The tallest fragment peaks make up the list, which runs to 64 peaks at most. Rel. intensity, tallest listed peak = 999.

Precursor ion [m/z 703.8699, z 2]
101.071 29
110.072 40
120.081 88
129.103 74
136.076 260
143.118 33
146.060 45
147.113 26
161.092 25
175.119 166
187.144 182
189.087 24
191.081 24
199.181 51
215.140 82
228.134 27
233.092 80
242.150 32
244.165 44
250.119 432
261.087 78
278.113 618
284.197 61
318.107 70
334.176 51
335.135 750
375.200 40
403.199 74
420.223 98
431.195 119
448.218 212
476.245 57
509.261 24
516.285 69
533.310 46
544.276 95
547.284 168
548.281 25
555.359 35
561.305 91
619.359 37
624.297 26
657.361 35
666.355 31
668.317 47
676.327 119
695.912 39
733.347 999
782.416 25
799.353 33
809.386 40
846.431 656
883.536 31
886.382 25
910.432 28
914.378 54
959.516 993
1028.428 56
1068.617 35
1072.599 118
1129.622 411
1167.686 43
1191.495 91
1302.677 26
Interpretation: NYGILIGEATAER
Certainty: 0.99
Molecular formula: C61H99N17O21
Error: +3.6 ppm
Bonds covered: 10 of 12
Order not shown by the fragments: N1-Y2, A11-E12
Peaks accounted for: 175.119 (y1), 375.200 (y3), 476.245 (y4), 547.284 (y5), 676.327 (y6), 733.347 (y7), 846.431 (y8), 959.516 (y9), 1072.599 (y10), 1129.622 (y11), 278.113 (b2), 335.135 (b3), 448.218 (b4), 561.305 (b5), 261.087 (b2-NH3), 318.107 (b3-NH3), 431.195 (b4-NH3), 544.276 (b5-NH3), 657.361 (b6-NH3), 250.119 (a2), 420.223 (a4), 533.310 (a5), 284.197 (int. GIL), 334.176 (int. YGI), 136.076 (immonium Y)

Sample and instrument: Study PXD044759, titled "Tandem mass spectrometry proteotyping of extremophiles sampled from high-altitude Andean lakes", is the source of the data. The sample: organism: unclassified Chromatiaceae bacterium; strain: isolate SS13; material: cells. The proteins had been digested by trypsin. The mass spectrometer was Q Exactive HF.